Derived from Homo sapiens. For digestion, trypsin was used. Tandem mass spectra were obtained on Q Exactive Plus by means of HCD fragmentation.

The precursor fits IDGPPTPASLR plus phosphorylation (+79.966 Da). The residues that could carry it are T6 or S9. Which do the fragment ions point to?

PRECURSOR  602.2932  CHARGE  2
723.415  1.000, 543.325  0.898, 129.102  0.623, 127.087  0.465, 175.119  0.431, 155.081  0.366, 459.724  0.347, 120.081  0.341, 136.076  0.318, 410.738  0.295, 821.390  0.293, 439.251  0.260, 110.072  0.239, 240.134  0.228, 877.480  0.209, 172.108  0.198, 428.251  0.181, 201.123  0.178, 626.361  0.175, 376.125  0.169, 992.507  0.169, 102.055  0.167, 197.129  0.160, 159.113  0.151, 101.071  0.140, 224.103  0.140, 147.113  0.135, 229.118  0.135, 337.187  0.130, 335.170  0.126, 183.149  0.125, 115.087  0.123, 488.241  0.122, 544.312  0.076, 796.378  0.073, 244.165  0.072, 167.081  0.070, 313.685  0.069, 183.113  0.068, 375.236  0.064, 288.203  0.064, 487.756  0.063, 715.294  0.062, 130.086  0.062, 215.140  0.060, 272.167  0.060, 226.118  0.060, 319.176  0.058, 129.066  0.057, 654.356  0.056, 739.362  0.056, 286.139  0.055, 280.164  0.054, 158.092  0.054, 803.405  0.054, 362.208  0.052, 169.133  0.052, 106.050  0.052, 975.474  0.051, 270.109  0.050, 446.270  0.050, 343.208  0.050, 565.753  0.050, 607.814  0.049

Fits T6, not S9: y5++ at 272.167, y3 at 375.236 and y5 at 543.325. The modified residue is T6: IDGPPT[Phospho]PASLR.

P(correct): 0.99
Labelled peaks: y7-H3PO4 at 723.415; y5 at 543.325; internal-GP-CO at 127.087; y1 at 175.119; internal-GP at 155.081; y8++ at 459.724; y8-H3PO4++ at 410.738; y7 at 821.390; y9-H3PO4++ at 439.251; y9-H3PO4 at 877.480; a2 at 201.123; y6-H3PO4 at 626.361; internal-PPT[Phospho] at 376.125; y10-H3PO4 at 992.507; b2 at 229.118; y9++ at 488.241; y6-H3PO4++ at 313.685; y3 at 375.236; y2 at 288.203; y5++ at 272.167; b3 at 286.139; y1-NH3 at 158.092; y7-H3PO4++ at 362.208; y9 at 975.474; internal-DGP at 270.109; y4 at 446.270